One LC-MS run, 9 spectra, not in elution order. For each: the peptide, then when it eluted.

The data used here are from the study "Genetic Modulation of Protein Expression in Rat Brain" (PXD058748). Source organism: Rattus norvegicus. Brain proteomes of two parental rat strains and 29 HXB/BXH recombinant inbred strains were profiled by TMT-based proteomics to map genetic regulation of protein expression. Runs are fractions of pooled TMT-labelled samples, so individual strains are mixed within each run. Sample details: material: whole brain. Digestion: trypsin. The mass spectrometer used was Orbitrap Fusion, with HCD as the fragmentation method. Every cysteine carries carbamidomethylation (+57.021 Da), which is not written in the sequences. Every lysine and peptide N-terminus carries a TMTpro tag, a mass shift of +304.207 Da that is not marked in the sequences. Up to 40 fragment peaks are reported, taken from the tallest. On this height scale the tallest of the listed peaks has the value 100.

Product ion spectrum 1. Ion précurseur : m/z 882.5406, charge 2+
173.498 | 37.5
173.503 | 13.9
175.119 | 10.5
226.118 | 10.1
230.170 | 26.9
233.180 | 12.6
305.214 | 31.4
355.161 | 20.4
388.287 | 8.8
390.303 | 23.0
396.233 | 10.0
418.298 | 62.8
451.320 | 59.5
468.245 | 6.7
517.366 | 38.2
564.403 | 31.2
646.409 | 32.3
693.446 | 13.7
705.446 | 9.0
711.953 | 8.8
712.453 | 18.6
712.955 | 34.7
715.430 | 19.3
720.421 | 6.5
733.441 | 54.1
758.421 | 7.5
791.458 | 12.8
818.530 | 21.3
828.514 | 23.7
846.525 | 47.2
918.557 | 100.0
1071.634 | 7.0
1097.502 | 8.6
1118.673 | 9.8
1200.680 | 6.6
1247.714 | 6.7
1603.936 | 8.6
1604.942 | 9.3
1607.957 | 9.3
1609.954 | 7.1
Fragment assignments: y1 +K = 451.320; y2 +I = 564.403; y3 +E = 693.446; y5 +PQ = 918.557; y7 +SL = 1118.673; y8 +E = 1247.714; b1 +L = 418.298; b2 +V = 517.366; b3 +E = 646.409; b4 +S = 733.441; b5 +L = 846.525; b7 +PQ = 1071.634; b8 +E = 1200.680; b4-H2O = 715.430; b5-H2O = 828.514; a1 = 390.303; a4 = 705.446; a5 = 818.530; PQ internal = 226.118; PQE internal = 355.161; LPQE internal = 468.245; intact tag = 305.214
Peptide call: LVESLPQEIK
P(correct): 0.99
Recorded at 79.0 min

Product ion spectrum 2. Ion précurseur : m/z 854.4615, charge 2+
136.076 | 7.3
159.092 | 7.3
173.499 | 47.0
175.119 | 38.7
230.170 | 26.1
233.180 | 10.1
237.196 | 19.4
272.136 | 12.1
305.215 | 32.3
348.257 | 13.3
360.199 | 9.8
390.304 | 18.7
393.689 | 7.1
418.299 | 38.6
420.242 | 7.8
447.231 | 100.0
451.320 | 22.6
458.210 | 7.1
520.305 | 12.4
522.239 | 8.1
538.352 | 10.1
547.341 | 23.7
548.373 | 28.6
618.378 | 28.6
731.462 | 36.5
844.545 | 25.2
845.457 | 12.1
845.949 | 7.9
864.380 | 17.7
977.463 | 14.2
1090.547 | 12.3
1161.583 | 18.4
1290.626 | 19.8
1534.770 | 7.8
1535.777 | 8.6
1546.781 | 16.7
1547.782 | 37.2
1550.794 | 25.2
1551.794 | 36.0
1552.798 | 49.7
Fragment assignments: y1 +R = 175.119; y3 +AN = 360.199; y4 +S = 447.231; y8 = 864.380; y9 +I = 977.463; y10 +L = 1090.547; y11 +A = 1161.583; y12 +E = 1290.626; b1 +L = 418.299; b2 +E = 547.341; b3 +A = 618.378; b4 +L = 731.462; b5 +I = 844.545; y2-NH3 = 272.136; a1 = 390.304; precursor-H2O^2+ = 845.457; precursor-NH3^2+ = 845.949; intact tag = 305.215
Peptide call: LEALITSNDSANR
P(correct): 0.99
Recorded at 68.2 min

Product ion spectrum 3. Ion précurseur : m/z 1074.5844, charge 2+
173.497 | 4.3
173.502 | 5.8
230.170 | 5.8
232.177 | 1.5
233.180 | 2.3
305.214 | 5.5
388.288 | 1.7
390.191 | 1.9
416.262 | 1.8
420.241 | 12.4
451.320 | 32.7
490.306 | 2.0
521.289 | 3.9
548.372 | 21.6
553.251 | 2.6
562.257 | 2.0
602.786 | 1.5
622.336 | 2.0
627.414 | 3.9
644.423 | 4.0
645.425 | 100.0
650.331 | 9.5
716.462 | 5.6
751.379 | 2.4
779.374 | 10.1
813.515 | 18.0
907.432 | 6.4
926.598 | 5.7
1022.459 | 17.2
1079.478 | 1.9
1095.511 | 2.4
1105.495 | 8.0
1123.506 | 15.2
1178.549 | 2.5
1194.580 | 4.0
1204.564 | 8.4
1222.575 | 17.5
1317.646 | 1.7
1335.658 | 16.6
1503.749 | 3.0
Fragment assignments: y1 +K = 451.320; y2 +P = 548.372; y3 +P = 645.425; y4 +A = 716.462; y5 +P = 813.515; y6 +L = 926.598; b1 +D = 420.241; b2 +T = 521.289; b3 +E = 650.331; b4 +E = 779.374; b5 +Q = 907.432; b6 +D = 1022.459; b7 +T = 1123.506; b8 +V = 1222.575; b9 +L = 1335.658; b11 +PA = 1503.749; y3-H2O = 627.414; b7-H2O = 1105.495; b8-H2O = 1204.564; b9-H2O = 1317.646; a3 = 622.336; a4 = 751.379; a7 = 1095.511; a8 = 1194.580; intact tag = 305.214
Peptide call: DTEEQDTVLPAPPK
P(correct): 0.99
Recorded at 52.8 min

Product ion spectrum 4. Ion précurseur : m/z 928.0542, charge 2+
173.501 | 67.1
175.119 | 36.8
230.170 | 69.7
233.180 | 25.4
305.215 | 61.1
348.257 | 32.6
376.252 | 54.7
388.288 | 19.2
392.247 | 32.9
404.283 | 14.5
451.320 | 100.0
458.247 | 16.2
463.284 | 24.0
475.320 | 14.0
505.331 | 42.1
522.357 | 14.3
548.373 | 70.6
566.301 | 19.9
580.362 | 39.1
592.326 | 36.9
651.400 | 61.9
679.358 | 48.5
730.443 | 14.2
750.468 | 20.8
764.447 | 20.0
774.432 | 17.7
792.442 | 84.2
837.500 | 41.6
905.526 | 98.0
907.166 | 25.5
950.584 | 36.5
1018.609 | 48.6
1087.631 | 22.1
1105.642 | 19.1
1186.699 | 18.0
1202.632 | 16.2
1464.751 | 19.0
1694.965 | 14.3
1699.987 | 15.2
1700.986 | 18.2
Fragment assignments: y1 +K = 451.320; y2 +E = 580.362; y3 +A = 651.400; y4 +V = 750.468; y5 +S = 837.500; y6 +L = 950.584; b1 +A = 376.252; b2 +S = 463.284; b3 +E = 592.326; b4 +S = 679.358; b5 +L = 792.442; b6 +I = 905.526; b7 +L = 1018.609; b8 +S = 1105.642; b5-H2O = 774.432; b8-H2O = 1087.631; b9-H2O = 1186.699; a1 = 348.257; a5 = 764.447; intact tag = 305.215
Peptide call: ASESLILSVAEK
P(correct): 0.99
Recorded at 88.8 min

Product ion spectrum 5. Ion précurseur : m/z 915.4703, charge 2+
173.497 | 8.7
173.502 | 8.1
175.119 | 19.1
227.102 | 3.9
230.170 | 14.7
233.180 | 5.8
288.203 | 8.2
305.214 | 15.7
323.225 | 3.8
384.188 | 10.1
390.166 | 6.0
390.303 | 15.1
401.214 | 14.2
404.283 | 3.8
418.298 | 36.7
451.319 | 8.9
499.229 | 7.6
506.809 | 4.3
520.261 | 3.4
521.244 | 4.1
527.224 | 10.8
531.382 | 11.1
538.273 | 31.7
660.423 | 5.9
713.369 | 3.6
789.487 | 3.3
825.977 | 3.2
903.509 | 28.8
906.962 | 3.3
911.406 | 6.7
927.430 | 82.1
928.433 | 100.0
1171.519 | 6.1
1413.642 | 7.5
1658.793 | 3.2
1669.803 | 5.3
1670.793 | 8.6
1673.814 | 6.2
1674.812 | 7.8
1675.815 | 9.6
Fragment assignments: y1 +R = 175.119; y3 +PE = 401.214; y4 +H = 538.273; y7 +PYE = 927.430; b1 +L = 418.298; b2 +I = 531.382; b3 +E = 660.423; b5 +QD = 903.509; y3-NH3 = 384.188; y4-H2O = 520.261; y4-NH3 = 521.244; a1 = 390.303; precursor-NH3^2+ = 906.962; PE internal = 227.102; PYE internal = 390.166; PYEH internal = 527.224; intact tag = 305.214
Peptide call: LIEQDPYEHPER
P(correct): 0.99
Recorded at 35.6 min

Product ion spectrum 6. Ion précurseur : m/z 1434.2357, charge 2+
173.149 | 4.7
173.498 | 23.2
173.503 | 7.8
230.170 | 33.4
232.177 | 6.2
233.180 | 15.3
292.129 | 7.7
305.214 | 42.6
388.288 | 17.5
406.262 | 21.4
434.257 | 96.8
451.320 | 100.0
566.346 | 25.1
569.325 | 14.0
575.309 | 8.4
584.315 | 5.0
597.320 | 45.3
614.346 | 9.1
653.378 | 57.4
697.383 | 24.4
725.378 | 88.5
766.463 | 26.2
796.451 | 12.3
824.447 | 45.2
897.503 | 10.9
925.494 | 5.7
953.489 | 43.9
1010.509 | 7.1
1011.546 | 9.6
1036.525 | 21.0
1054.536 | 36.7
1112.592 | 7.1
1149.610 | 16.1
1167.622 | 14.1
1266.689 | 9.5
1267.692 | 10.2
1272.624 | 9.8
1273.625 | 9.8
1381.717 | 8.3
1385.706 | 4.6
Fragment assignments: y1 +K = 451.320; y2 +D = 566.346; y3 +S = 653.378; y4 +L = 766.463; y5 +M = 897.503; y6 +N = 1011.546; y7 +T = 1112.592; y8 +C = 1272.624; y9 +L = 1385.706; b1 +E = 434.257; b2 +Y = 597.320; b3 +Q = 725.378; b4 +V = 824.447; b5 +E = 953.489; b6 +T = 1054.536; b7 +I = 1167.622; b8 +V = 1266.689; b9 +D = 1381.717; b6-H2O = 1036.525; b7-H2O = 1149.610; a1 = 406.262; a2 = 569.325; a3 = 697.383; a4 = 796.451; a5 = 925.494; YQ internal = 292.129; intact tag = 305.214; b8 13C = 1267.692; y8 13C = 1273.625
Peptide call: EYQVETIVDTLCTNMLSDK
P(correct): 0.99
Recorded at 97.7 min

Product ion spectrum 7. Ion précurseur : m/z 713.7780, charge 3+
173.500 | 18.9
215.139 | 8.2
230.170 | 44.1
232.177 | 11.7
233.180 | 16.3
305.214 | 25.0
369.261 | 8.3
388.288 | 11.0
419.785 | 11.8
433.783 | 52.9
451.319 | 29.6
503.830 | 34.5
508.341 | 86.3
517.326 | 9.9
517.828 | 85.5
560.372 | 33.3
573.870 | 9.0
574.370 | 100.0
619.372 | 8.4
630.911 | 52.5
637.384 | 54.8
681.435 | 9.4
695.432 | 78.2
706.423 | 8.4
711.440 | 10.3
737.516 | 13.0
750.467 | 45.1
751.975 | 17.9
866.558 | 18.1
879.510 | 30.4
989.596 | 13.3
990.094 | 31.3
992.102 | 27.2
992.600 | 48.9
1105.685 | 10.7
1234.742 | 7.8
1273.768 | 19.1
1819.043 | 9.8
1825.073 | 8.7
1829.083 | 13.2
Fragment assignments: y1 +K = 451.319; y2 +G = 508.341; y3 +E = 637.384; y4 +L = 750.467; y5 +E = 879.510; y6 +L = 992.600; y7 +L = 1105.685; y9 +PA = 1273.768; b1 +K = 737.516; b1^2+ = 369.261; b2 +E = 866.558; b2^2+ = 433.783; b4^2+ +PA = 517.828; b5^2+ +L = 574.370; b6^2+ +L = 630.911; b7^2+ +E = 695.432; b8^2+ +L = 751.975; y3-H2O = 619.372; intact tag = 305.214
Peptide call: KEPALLELEGK
P(correct): 0.99
Recorded at 74.7 min

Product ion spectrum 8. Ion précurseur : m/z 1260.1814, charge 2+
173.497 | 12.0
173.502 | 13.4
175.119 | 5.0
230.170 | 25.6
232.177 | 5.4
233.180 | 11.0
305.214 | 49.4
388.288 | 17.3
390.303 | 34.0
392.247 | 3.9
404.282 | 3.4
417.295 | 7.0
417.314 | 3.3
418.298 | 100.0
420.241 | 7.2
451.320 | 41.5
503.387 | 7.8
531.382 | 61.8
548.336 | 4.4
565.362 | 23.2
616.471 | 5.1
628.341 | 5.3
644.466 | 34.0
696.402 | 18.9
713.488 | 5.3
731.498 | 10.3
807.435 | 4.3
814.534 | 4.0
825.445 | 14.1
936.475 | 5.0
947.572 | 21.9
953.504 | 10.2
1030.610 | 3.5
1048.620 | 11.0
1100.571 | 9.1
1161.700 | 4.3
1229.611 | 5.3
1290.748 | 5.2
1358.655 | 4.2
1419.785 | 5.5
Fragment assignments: y1 +K = 451.320; y2 +N = 565.362; y3 +M = 696.402; y4 +E = 825.445; y5 +Q = 953.504; y6 +F = 1100.571; y7 +E = 1229.611; y8 +E = 1358.655; b1 +L = 418.298; b2 +I = 531.382; b3 +L = 644.466; b4 +S = 731.498; b6 +TD = 947.572; b7 +T = 1048.620; b8 +L = 1161.700; b9 +E = 1290.748; b10 +E = 1419.785; y2-NH3 = 548.336; y4-H2O = 807.435; y5-NH3 = 936.475; b4-H2O = 713.488; b5-H2O = 814.534; b7-H2O = 1030.610; a1 = 390.303; a2 = 503.387; a3 = 616.471; intact tag = 305.214
Peptide call: LILSTDTLEEFQEMNK
P(correct): 0.99
Recorded at 95.4 min

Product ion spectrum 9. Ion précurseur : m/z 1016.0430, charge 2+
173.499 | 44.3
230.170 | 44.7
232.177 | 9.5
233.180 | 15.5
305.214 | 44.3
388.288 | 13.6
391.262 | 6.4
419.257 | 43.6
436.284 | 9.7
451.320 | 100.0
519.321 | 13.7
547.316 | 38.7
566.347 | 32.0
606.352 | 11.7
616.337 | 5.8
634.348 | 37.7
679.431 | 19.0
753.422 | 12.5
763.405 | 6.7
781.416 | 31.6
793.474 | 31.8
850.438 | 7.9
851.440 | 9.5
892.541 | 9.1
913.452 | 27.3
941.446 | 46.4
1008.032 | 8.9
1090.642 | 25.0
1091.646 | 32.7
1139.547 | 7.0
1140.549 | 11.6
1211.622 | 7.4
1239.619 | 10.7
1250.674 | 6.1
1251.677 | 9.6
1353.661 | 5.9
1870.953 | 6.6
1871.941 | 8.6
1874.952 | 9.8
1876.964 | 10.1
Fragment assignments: y1 +K = 451.320; y2 +D = 566.347; y3 +L = 679.431; y4 +N = 793.474; y5 +V = 892.541; y7 +PT = 1090.642; y8 +C = 1250.674; b1 +N = 419.257; b2 +Q = 547.316; b3 +S = 634.348; b4 +F = 781.416; b5 +C = 941.446; b7 +PT = 1139.547; b3-H2O = 616.337; b4-H2O = 763.405; a1 = 391.262; a2 = 519.321; a3 = 606.352; a4 = 753.422; a5 = 913.452; intact tag = 305.214; y7 13C = 1091.646
Peptide call: NQSFCPTVNLDK
P(correct): 0.99
Recorded at 60.7 min